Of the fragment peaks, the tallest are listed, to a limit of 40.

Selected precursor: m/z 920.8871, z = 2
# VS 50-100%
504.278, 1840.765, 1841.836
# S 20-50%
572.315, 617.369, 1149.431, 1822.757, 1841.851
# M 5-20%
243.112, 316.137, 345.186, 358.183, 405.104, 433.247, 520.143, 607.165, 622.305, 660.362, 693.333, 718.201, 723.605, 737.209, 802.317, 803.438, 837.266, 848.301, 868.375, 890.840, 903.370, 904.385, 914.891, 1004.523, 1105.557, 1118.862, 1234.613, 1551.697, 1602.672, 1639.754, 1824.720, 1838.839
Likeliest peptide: C[+71.0371]DDDSETSNWIAANTK - 99%
Chemical formula: C74H113N21O32S
Intensity explained: 47%
Backbone bonds with an ion: 10 of 15
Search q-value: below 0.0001
From protein: E3 ubiquitin-protein ligase ARIH1 (ARIH1, Q9Y4X5)
Position in protein: 327-342
Taxon: Homo sapiens
Order taken from the database: C1-D2, S8-N9, A13-K16
Assignments:
y4: 433.247
y5 +A: 504.278
y6 +I: 617.369
y7 +W: 803.438
y9 +SN: 1004.523
y10 +T: 1105.557
y11 +E: 1234.613
y14 +DDS: 1551.697
b3 +C[+71.0371]DD: 405.104
b4 +D: 520.143
b5 +S: 607.165
b7 +ET: 837.266
b6-H2O: 718.201
precursor: 1840.765

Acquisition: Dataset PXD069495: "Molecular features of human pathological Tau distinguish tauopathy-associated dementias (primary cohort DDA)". Sample species: Homo sapiens. Conditions of this sample: material: cerebral cortex; clinical group: Alzheimer disease; extract: sarkosyl-insoluble fraction. Peptides were generated by digestion with trypsin. The measurements were made on timsTOF Pro.